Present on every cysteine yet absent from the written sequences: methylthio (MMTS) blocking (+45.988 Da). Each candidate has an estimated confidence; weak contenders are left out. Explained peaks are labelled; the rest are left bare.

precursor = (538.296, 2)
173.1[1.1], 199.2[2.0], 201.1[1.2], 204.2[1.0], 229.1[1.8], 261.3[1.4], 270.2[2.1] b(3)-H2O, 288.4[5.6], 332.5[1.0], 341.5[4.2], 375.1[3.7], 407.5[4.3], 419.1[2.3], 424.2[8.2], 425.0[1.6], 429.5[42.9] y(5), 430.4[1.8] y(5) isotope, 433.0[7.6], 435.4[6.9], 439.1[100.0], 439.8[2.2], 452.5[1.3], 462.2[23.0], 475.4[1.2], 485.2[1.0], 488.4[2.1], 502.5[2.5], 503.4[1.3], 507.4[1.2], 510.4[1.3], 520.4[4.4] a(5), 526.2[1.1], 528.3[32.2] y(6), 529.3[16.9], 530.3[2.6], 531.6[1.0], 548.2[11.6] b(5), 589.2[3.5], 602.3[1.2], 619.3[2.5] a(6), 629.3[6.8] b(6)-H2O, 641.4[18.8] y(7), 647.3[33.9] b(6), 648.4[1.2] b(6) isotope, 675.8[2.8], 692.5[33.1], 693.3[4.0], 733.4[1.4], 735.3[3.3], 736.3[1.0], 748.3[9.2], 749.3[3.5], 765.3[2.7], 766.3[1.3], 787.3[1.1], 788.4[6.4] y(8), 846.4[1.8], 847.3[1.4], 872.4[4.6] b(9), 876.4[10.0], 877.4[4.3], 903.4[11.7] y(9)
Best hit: ATDFLVPGAGK
Estimated confidence: 0.90
Other contenders: n/a
Modifications: none; Formula: C49H78N12O15; Calculated monoisotopic mass: 1074.5710 Da; Species: Bemisia tabaci; Observed mass: 1074.577 Da; Residues whose order the peaks leave open: A1-T2, P7-A9, G10-K11

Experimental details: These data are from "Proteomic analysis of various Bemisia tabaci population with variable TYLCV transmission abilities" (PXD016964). Species sampled: Bemisia tabaci. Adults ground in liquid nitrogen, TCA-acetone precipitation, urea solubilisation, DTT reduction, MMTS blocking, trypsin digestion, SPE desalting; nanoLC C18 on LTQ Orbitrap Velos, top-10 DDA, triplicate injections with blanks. Recorded for this sample: material: whole adult insects; medium: cotton seedlings. The proteins underwent trypsin digestion. Mass spectrometer: LTQ Orbitrap Velos. Fragment m/z values are accurate only to about 0.5.